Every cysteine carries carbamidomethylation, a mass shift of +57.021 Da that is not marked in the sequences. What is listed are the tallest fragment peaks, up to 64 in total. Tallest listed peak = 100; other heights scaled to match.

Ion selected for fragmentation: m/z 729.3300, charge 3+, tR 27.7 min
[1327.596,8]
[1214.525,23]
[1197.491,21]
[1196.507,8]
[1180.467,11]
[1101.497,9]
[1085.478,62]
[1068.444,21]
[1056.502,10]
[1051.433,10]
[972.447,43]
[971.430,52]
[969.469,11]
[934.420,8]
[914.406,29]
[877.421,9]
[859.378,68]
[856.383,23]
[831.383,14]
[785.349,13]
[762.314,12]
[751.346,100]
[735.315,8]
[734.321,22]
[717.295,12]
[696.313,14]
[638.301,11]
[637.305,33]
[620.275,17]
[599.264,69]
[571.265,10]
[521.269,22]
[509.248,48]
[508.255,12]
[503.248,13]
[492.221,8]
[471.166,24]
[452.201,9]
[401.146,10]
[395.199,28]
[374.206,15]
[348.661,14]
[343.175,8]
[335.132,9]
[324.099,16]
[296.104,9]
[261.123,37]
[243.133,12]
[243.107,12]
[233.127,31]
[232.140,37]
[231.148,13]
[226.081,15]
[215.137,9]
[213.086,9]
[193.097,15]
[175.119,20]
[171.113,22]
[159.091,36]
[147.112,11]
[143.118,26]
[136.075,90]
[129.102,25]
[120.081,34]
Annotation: 175.12 -> y(1)+, 232.14 -> y(2)+, 395.20 -> y(3)+, 509.25 -> y(4)+, 637.31 -> y(5)+, 751.35 -> y(6)+, 914.41 -> y(7)+, 971.43 -> y(8)+, 1085.48 -> y(9)+, 1214.53 -> y(10)+, 1327.60 -> y(11)+, 452.20 -> b(3)+, 599.26 -> b(4)+, 696.31 -> b(5)+, 348.66 -> b(5)++, 859.38 -> b(6)+, 972.45 -> b(7)+, 1101.50 -> b(8)+, 492.22 -> y(4)-NH3+, 620.28 -> y(5)-NH3+, 734.32 -> y(6)-NH3+, 1068.44 -> y(9)-NH3+, 1196.51 -> y(10)-H2O+, 1197.49 -> y(10)-NH3+, 785.35 -> y(13)-H2O++, 571.27 -> a(4)+, 831.38 -> a(6)+, 215.14 -> internal-LE-CO, 233.13 -> internal-PY-CO, 243.11 -> internal-NQ, 243.13 -> internal-LE, 261.12 -> internal-PY, 296.10 -> internal-CY-CO, 324.10 -> internal-CY, 335.13 -> internal-NGY, 374.21 -> internal-PYL, 471.17 -> internal-CYF, 503.25 -> internal-PYLE, 120.08 -> Imm-F, 136.08 -> Imm-Y
Candidate sequences:
#1 KCYFPYLENGYNQNYGR, 99%
Modified residues: only the fixed ones; Calculated monoisotopic mass: 2184.9687 Da; Precursor mass error: -0.3 ppm; Intensity explained: 76%; Bond coverage: 14 of 16; Observed mass: 2184.968 Da; Order not fixed by the main ion series: K1-Y3

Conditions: Biological source: Homo sapiens. Serum proteomes were profiled longitudinally in mother-infant dyads with HLA-conferred type 1 diabetes susceptibility, where infants were weaned to extensively hydrolyzed or regular infant formula. Maternal samples were taken in pregnancy, at delivery and postpartum, and infant samples from cord blood onward, to study feeding effects, dyad correlations and perinatal and age-related changes. Sample details: material: cord blood serum; clinical group: HLA-conferred type 1 diabetes risk; time: birth. For digestion, trypsin was used. Instrument used: Q Exactive HF. Fragmentation used: HCD.